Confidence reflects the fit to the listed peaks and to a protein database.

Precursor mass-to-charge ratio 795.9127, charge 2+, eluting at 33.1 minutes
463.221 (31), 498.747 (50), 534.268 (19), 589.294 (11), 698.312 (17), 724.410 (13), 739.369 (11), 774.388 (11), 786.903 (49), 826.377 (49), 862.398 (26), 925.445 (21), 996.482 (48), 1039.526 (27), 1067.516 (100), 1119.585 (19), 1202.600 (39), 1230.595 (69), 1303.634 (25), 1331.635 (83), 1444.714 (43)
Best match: DRAT[Formyl]PEQVAAYTLK
ID confidence: 55%
Also possible: [Formyl]-DRATPEQVAAYTLK (prob. 15%)
Interpreted peaks (top candidate): b(10) (1067.516), b(12) (1331.635), b(11) (1230.595), b(9)²⁺ (498.747), b(7) (826.377), precursor-H2O²⁺ (786.903), b(9) (996.482), b(13) (1444.714), b(8)²⁺ (463.221), a(10) (1039.526), a(12) (1303.634), b(8) (925.445), b(10)²⁺ (534.268), b(6) (698.312)

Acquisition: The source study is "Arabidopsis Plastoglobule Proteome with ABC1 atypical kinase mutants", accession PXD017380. The sample is from Arabidopsis thaliana. Recorded for this sample: strain: Col-0; time: 2.5 weeks growth; medium: soil, 16 hour photoperiod. The sample was digested using trypsin. MS/MS acquired on Q Exactive.